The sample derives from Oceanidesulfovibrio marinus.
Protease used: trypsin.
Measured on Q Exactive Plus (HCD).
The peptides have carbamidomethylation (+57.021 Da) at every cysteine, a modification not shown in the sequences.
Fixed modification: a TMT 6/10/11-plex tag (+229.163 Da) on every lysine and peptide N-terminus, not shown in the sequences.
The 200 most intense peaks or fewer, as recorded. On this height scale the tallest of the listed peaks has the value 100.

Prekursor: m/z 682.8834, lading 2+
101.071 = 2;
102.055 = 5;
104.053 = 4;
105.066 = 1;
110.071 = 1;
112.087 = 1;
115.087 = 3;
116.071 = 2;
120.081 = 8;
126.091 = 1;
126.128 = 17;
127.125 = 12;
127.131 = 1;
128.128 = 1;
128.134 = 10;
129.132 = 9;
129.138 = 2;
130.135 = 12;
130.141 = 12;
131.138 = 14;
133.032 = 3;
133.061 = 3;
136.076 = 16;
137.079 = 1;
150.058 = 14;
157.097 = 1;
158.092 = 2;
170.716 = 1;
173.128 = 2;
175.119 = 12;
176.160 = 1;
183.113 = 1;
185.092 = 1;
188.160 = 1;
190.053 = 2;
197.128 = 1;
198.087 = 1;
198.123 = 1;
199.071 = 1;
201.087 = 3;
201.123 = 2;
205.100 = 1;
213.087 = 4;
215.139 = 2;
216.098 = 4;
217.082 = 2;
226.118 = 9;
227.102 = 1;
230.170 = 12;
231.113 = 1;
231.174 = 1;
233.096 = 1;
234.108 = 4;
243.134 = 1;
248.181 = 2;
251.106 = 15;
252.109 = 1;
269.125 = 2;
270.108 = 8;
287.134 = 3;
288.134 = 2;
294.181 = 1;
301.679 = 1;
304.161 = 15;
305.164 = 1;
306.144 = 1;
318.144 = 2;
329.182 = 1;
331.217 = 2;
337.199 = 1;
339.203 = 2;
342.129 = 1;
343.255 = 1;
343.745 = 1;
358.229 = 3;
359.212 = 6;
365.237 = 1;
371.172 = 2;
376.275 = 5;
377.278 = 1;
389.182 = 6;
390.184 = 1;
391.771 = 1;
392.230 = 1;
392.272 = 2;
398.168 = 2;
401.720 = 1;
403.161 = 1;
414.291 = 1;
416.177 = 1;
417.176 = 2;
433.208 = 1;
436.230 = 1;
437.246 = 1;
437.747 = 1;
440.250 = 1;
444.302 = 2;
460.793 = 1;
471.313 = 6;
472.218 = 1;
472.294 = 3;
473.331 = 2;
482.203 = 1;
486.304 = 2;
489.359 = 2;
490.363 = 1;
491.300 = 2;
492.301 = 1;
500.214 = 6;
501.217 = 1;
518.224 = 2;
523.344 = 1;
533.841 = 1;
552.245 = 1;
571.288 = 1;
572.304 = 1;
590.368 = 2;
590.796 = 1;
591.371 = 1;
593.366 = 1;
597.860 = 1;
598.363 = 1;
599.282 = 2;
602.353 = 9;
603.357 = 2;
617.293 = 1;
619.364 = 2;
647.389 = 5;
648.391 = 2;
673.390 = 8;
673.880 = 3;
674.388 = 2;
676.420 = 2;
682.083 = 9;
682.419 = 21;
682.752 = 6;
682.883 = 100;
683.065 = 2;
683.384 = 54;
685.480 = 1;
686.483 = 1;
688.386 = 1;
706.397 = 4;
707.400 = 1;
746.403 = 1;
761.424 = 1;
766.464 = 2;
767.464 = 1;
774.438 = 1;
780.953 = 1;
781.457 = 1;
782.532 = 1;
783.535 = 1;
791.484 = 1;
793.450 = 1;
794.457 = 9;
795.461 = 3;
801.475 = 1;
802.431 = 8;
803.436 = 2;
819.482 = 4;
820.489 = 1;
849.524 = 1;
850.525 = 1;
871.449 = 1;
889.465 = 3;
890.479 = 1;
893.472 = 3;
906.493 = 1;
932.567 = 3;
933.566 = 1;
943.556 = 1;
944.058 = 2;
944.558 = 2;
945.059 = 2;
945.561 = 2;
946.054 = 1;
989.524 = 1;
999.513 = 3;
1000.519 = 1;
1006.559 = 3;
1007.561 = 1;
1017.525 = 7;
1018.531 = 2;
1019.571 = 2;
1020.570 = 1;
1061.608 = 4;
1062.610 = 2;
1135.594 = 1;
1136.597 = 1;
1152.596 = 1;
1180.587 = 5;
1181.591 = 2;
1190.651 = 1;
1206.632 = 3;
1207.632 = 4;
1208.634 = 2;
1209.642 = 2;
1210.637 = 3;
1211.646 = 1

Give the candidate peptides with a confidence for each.
EIFSLLEER, probability 99%

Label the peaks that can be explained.
102.06 = Imm-E, 112.09 = Imm-R-17, 120.08 = Imm-F, 126.13 = tag reporter, 127.13 = tag reporter, 127.13 = tag reporter, 128.13 = tag reporter, 128.13 = tag reporter, 129.13 = tag reporter, 129.14 = tag reporter, 130.14 = tag reporter, 130.14 = tag reporter, 131.14 = tag reporter, 158.09 = y1-17, 175.12 = y1, 230.17 = cleaved tag, 231.17 = cleaved tag M+1, 287.13 = y2-17, 304.16 = y2, 305.16 = y2 M+1, 331.22 = a1, 359.21 = b1, 416.18 = y3-17, 433.21 = y3, 444.30 = a2, 472.29 = b2, 619.36 = b3, 673.88 = parent-18(2+), 682.88 = parent(2+), 683.38 = parent(2+) M+1, 688.39 = b4-18, 706.40 = b4, 707.40 = b4 M+1, 746.40 = y6, 791.48 = a5, 801.48 = b5-18, 819.48 = b5, 820.49 = b5 M+1, 893.47 = y7, 932.57 = b6, 933.57 = b6 M+1, 989.52 = y8-17, 1006.56 = y8, 1007.56 = y8 M+1, 1061.61 = b7, 1062.61 = b7 M+1, 1190.65 = b8